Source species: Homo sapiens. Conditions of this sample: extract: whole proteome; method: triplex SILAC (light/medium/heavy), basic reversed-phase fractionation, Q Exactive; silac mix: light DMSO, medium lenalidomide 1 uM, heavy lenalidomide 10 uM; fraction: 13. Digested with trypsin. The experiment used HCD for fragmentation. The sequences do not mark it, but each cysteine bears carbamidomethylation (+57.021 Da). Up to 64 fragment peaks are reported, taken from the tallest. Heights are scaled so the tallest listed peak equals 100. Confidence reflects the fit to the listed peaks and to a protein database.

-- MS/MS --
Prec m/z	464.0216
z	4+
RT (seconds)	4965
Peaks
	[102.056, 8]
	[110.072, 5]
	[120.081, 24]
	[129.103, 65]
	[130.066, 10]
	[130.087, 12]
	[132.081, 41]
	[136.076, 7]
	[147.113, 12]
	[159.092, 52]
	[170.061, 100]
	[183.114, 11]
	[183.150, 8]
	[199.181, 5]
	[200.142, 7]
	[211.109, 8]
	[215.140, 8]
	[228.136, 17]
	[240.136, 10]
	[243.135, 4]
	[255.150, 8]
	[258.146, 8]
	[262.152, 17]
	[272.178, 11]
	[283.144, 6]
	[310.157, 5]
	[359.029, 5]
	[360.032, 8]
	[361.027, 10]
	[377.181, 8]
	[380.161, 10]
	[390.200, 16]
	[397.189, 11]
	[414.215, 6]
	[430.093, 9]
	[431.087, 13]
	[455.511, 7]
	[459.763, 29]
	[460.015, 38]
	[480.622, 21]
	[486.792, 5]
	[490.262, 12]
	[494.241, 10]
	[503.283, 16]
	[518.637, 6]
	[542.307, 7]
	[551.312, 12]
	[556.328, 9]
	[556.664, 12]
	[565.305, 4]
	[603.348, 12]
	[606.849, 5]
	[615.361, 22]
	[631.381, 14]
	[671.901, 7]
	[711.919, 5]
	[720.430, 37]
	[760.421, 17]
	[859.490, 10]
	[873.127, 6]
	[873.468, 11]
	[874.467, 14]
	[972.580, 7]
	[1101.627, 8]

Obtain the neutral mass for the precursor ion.
Mass (neutral) 1852.057 Da, computed as (m/z − 1.00728) × 4.

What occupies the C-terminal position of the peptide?
Residue: lysine (K).

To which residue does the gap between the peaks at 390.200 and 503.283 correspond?
Difference 113.083, in line with leucine or isoleucine (L/I) (residue mass 113.084).

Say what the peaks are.
147.113: y1, 390.200: y3, 503.283: y4, 631.381: y5, 760.421: y6, 859.490: y7, 972.580: y8, 486.792: y8^2, 1101.627: y9, 551.312: y9^2, 615.361: y10^2, 671.901: y11^2, 720.430: y12^2, 480.622: y12^3, 518.637: y13^3, 556.328: y14^3, 414.215: b3, 129.103: y1-H2O, 130.087: y1-NH3, 258.146: y2-H2O, 130.066: y2-NH3^2, 542.307: y9-H2O^2, 606.849: y10-NH3^2, 711.919: y12-NH3^2, 397.189: b3-NH3, 494.241: b4-NH3, 272.178: a2, 459.763: p-NH3^4, 200.142: int LN-CO, 215.140: int EL-CO, 228.136: int LN, 243.135: int EL, 102.056: E immonium, 159.092: W immonium, 460.015: p-NH3^4 iso1, 556.664: y14^3 iso1

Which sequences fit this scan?
WLNPLKELVEKINEK (confident, 99%)